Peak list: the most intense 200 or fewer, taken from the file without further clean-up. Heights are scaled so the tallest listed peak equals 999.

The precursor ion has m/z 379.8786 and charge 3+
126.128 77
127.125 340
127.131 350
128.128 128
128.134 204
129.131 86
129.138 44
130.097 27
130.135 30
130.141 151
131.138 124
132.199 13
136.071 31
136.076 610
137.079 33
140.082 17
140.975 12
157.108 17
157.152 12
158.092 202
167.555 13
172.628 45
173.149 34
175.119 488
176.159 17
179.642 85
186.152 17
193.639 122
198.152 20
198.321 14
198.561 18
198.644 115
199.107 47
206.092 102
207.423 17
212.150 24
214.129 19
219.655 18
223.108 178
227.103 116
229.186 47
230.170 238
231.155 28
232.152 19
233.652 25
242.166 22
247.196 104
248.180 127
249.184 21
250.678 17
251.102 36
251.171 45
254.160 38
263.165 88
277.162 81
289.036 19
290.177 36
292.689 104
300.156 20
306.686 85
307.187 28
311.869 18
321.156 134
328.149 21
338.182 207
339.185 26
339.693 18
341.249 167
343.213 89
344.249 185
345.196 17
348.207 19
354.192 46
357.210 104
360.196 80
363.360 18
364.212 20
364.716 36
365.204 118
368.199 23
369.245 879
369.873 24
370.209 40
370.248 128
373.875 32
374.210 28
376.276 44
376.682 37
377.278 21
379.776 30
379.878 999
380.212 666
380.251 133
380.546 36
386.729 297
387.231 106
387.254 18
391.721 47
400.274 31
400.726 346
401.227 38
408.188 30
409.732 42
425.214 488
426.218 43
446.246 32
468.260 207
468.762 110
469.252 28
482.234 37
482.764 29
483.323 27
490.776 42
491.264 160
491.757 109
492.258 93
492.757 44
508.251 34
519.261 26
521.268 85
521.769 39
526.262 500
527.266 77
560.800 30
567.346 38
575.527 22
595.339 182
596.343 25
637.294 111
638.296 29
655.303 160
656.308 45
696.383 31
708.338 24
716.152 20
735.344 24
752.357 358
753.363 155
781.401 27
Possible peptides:
1. (tmt)-RPETSYR, probability 99%
Share of listed intensity explained: 62%; Backbone bonds with an ion: 6 of 6; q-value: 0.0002; Precursor neutral mass: 1136.614 Da
Fragment matches: 175.119 y1 | 338.182 y2 | 425.214 y3 | 526.262 y4 | 655.303 y5 | 752.357 y6 | 376.682 y6^2+ | 193.639 b1^2+ | 483.323 b2 | 242.166 b2^2+ | 306.686 b3^2+ | 357.210 b4^2+ | 400.726 b5^2+ | 157.108 y1-18 | 158.092 y1-17 | 321.156 y2-17 | 408.188 y3-17 | 508.251 y4-18 | 637.294 y5-18 | 233.652 b2-17^2+ | 595.339 b3-17 | 696.383 b4-17 | 348.207 b4-18^2+ | 391.721 b5-18^2+ | 373.875 parent-18^3+ | 379.878 parent^3+ | 199.107 internal PE-28 | 223.108 internal SY-28 | 227.103 internal PE | 251.102 internal SY | 328.149 internal PET | 136.076 Imm-Y | 230.170 tag ion | 126.128 reporter ion | 127.125 reporter ion | 127.131 reporter ion | 128.128 reporter ion | 128.134 reporter ion | 129.131 reporter ion | 129.138 reporter ion | 130.135 reporter ion | 130.141 reporter ion | 131.138 reporter ion | 137.079 Imm-Y iso1 | 307.187 b3^2+ iso1 | 339.185 y2 iso1 | 374.210 parent-18^3+ iso1 | 380.212 parent^3+ iso1 | 380.546 parent^3+ iso2 | 401.227 b5^2+ iso1 | 426.218 y3 iso1 | 527.266 y4 iso1 | 596.343 b3-17 iso1 | 638.296 y5-18 iso1 | 656.308 y5 iso1 | 753.363 y6 iso1

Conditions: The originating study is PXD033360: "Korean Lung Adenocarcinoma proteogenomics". Source species: Homo sapiens. Experimental condition: material: lung tissue; clinical group: never-smoker lung adenocarcinoma without EGFR or ALK alteration; extract: tryptic peptides, high-pH reversed-phase fraction, global proteome; fraction: 10. Proteins were digested with trypsin. The fragmentation method was HCD, and the measurements were made on Q Exactive.